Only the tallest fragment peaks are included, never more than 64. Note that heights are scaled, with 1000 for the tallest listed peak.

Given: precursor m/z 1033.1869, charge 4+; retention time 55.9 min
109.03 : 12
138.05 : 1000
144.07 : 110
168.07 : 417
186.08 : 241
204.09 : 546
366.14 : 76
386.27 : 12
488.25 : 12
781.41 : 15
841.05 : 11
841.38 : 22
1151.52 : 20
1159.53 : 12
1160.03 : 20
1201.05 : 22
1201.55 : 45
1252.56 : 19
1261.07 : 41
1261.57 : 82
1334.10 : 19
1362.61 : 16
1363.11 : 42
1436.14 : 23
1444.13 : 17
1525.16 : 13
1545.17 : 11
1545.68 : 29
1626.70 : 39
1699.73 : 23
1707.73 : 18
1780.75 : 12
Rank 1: not identified
Observed mass: 4128.718 Da

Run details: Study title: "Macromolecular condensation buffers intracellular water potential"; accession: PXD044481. Sample source (organism): Mus musculus. Sample conditions: material: primary lung fibroblasts; tmt channels: control, hypoosmotic, hyperosmotic, low temperature, high temperature (duplicates) mixed in one run. For digestion, trypsin was used. Instrument: Q Exactive; fragmentation: HCD.